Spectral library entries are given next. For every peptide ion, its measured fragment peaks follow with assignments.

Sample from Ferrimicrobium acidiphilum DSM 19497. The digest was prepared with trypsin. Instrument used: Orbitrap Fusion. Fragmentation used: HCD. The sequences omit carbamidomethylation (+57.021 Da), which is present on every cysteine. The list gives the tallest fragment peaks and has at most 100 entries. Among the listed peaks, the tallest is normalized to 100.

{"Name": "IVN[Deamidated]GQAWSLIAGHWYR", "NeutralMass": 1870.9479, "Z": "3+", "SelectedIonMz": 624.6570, "mz": [830.407, 185.164, 1102.579, 789.380, 902.464, 880.441, 718.344, 1288.653, 879.943, 213.159, 772.891, 173.396, 821.902, 1015.549, 1359.696, 680.351, 644.833, 821.405, 587.297, 558.232, 871.430, 524.262, 372.151, 301.113, 661.322, 530.235, 554.260, 586.963, 744.380, 857.419, 750.456, 740.336, 513.209, 338.185, 870.937, 229.154, 190.081, 697.306, 551.792, 839.408, 942.475, 773.876, 876.458, 571.326, 228.473, 159.092, 186.087, 193.100, 163.989], "intensity": [100, 61, 41, 38, 28, 27, 25, 24, 21, 18, 17, 14, 14, 14, 14, 12, 11, 10, 9, 8, 8, 8, 8, 7, 7, 6, 6, 5, 5, 4, 4, 4, 4, 4, 4, 3, 3, 3, 3, 3, 3, 3, 2, 2, 2, 2, 2, 2, 2], "ann": ["y14++", "a2", "y9", "y6", "y7", "y15++ isotope", "y5", "y10", "y15++", "b2", "y13++", "", "y14-NH3++", "y8", "y11", "y11++", "y10++", "y14-H2O++", "y15+++ isotope", "", "y15-NH3++", "y3", "internal-N[Deamidated]GQA", "internal-N[Deamidated]GQ", "y4", "", "", "y15+++", "y12++", "b8", "", "", "", "y2", "y15-H2O++", "", "", "", "y9++", "b8-H2O", "", "", "", "", "", "imm. W", "internal-GQ", "", ""]}
Match probability: 0.99

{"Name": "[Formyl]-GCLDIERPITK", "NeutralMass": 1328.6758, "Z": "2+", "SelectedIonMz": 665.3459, "mz": [971.552, 246.054, 1082.531, 743.443, 856.526, 173.400, 1183.574, 1069.468, 872.396, 614.397, 474.165, 248.160, 458.297, 1084.633, 656.338, 428.767, 359.139, 233.164, 841.357, 147.112, 486.282, 268.129, 542.828, 331.144, 173.382, 1054.549, 940.422, 390.201, 1201.569, 587.246, 120.080, 688.357, 261.160, 129.102, 230.151, 456.154, 200.103, 436.703, 218.059, 645.352, 246.128, 398.889, 221.989, 130.085, 212.320, 156.709], "intensity": [100, 67, 49, 45, 44, 40, 38, 36, 30, 30, 30, 28, 25, 23, 23, 22, 21, 20, 15, 15, 15, 14, 13, 11, 11, 11, 11, 11, 10, 10, 10, 9, 8, 8, 7, 7, 7, 7, 6, 6, 6, 5, 5, 5, 5, 4], "ann": ["y8", "b2", "b9", "y6", "y7", "", "b10", "", "b7", "y5", "b4", "y2", "y4", "y9", "precursor-H2O++", "y7++", "b3", "", "", "y1", "y8++", "", "y9++", "a3", "", "", "", "", "", "b5", "", "", "", "y1-H2O", "y2-H2O", "b4-H2O", "", "b7++", "a2", "", "", "", "", "y1-NH3", "", ""]}
Match probability: 0.85

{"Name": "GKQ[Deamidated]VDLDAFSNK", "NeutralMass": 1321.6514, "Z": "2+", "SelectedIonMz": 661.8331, "mz": [1137.546, 909.435, 1008.504, 129.102, 186.124, 794.407, 315.167, 681.323, 566.296, 414.237, 348.189, 173.402, 297.156, 495.257, 529.262, 1120.530, 652.832, 261.157, 653.326, 1119.546, 757.384, 173.384, 975.491, 633.324, 1122.166, 1123.533, 169.098, 263.143, 976.474, 991.470, 891.439, 147.113, 554.248, 828.417, 562.253, 809.817, 396.223, 642.351, 506.737, 365.803, 459.174, 200.300, 126.392, 120.080, 126.151], "intensity": [100, 83, 69, 69, 57, 31, 29, 28, 22, 21, 19, 18, 18, 16, 14, 13, 12, 12, 11, 10, 9, 8, 8, 7, 6, 6, 6, 6, 6, 5, 5, 5, 5, 5, 5, 5, 5, 5, 4, 4, 4, 4, 3, 3, 3], "ann": ["y10", "y8", "y9", "y1-H2O", "b2", "y7", "b3", "y6", "y5", "b4", "y3", "", "b3-H2O", "y4", "b5", "y10-NH3", "precursor-H2O++", "y2", "precursor-NH3++", "y10-H2O", "", "", "", "y11++", "", "", "b2-NH3", "", "", "y9-NH3", "", "y1", "", "b8", "", "", "b4-H2O", "b6", "", "", "", "", "", "imm. F", ""]}
Match probability: 0.99